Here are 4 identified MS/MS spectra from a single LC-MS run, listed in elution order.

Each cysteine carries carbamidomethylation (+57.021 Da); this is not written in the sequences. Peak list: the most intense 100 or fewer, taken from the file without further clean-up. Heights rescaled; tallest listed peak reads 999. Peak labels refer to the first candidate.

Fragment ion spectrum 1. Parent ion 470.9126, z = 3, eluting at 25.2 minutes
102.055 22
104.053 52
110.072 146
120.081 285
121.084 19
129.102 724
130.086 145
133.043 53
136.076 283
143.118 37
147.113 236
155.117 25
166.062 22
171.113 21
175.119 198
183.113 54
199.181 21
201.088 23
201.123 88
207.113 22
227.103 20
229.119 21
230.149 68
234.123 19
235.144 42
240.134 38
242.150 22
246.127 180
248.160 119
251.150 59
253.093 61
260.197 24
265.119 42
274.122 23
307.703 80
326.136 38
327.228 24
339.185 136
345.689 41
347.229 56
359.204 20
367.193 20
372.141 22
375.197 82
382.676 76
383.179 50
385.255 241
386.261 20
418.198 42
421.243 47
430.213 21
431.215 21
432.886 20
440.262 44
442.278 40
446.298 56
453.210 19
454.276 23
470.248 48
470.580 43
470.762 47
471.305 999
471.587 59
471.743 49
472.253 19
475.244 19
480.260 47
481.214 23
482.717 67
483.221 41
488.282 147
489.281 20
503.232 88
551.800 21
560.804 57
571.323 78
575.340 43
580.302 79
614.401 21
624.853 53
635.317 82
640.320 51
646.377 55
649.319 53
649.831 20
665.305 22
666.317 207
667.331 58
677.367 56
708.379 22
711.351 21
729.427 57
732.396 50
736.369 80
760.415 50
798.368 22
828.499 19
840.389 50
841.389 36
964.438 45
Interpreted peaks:
147.11,y1
248.16,y2
347.23,y3
446.30,y4
575.34,y5
646.38,y6
760.42,y7
432.89,y11+++
251.15,b2
503.23,b4
382.68,b6++
418.20,b7++
964.44,b8
482.72,b8++
129.10,y1-H2O
130.09,y1-NH3
230.15,y2-H2O
475.24,a4
470.58,precursor+++
102.06,Imm-E
110.07,Imm-H
120.08,Imm-F
121.08,Imm-F M+1
383.18,b6++ M+1
483.22,b8++ M+1
Match: LHDHFNAEVVTK picked at isotope +1 (0.99)
Chemical formula: C63H96N18O19; Intensity explained: 34%

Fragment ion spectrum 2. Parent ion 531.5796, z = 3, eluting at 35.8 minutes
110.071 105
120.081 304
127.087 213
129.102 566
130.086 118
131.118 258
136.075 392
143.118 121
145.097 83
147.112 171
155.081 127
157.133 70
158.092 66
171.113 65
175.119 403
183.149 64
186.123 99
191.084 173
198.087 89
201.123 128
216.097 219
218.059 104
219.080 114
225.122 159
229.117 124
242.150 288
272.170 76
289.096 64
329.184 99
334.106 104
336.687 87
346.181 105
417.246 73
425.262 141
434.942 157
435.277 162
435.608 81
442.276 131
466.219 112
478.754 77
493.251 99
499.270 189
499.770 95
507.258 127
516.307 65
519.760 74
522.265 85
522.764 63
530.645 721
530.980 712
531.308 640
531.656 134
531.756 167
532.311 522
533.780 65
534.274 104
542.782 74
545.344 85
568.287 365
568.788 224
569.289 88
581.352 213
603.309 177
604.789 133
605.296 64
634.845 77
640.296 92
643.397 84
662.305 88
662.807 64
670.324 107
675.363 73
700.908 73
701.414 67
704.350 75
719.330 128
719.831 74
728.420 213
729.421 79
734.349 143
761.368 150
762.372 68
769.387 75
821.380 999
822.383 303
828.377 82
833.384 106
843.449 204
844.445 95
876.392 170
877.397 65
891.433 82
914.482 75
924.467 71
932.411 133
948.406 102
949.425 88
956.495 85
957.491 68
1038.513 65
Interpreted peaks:
175.12,y1
346.18,y3
493.25,y4
704.35,y6
761.37,y7
876.39,y8
604.79,y11++
662.31,y12++
719.33,y13++
155.08,b2
158.09,y1-NH3
127.09,a2
120.08,Imm-F
605.30,y11++ M+1
662.81,y12++ M+1
719.83,y13++ M+1
762.37,y7 M+1
877.40,y8 M+1
Match: GPNDFGKDGPNFGNR picked at isotope +1 (0.98)
Chemical formula: C68H98N22O23; Intensity explained: 15%

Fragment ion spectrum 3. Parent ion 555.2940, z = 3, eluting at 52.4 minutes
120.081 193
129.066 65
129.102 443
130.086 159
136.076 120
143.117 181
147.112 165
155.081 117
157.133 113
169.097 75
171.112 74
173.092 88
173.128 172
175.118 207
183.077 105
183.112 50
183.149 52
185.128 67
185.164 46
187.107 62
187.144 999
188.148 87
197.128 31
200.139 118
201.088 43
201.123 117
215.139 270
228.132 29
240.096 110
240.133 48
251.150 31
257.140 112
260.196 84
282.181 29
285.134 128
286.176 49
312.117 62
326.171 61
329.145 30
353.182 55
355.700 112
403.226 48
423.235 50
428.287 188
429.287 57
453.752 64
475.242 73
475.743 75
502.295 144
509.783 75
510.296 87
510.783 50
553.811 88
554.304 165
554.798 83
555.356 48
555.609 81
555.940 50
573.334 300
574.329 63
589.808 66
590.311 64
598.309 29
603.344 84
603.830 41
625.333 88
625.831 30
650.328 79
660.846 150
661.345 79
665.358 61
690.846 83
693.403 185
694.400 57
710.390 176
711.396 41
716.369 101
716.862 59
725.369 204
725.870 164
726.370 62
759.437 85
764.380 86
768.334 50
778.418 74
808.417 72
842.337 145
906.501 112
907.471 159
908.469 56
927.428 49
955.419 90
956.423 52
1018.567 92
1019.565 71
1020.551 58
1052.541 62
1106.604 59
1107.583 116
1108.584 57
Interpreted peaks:
147.11,y1
759.44,y6
906.50,y7
453.75,y7++
510.30,y8++
1106.60,y9
603.34,y10++
201.09,b2
129.10,y1-H2O
130.09,y1-NH3
183.08,b2-H2O
312.12,b3-H2O
173.09,a2
120.08,Imm-F
Match: EAEQVSLFDIQQKK picked at isotope +1 (0.90)
Chemical formula: C73H119N19O25; Intensity explained: 17%

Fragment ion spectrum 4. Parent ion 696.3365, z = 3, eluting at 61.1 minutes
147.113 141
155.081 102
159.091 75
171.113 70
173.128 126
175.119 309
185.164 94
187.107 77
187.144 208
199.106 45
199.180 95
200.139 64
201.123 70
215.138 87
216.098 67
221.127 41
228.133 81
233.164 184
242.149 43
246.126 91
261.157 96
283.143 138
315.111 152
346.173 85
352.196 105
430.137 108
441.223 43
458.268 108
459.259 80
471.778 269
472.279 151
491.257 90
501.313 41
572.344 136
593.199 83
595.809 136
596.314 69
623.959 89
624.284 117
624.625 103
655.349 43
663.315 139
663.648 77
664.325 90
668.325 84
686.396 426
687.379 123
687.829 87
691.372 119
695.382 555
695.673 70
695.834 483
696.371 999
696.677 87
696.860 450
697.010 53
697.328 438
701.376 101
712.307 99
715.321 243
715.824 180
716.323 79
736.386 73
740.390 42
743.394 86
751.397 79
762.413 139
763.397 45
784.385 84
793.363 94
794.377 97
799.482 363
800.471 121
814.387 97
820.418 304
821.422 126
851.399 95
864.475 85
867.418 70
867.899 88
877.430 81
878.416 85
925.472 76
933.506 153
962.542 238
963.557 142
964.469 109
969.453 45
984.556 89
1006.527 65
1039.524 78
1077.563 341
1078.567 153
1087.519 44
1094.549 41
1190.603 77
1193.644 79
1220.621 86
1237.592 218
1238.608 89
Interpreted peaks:
147.11,y1
491.26,y4
691.37,y6
762.41,y7
925.47,y8
1039.52,y9
261.16,b2
814.39,b7
233.16,a2
159.09,Imm-W
Match: LFTSHNNMTNYATVWASK picked at isotope +2 (0.85)
Chemical formula: C93H137N25O28S; Intensity explained: 8%

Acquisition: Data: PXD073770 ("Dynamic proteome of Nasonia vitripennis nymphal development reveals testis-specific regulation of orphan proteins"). Derived from Nasonia vitripennis. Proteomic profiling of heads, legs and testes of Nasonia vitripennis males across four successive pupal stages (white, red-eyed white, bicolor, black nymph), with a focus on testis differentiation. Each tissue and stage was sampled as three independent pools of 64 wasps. The proteins were cleaved with trypsin. Source instrument: Q Exactive HF.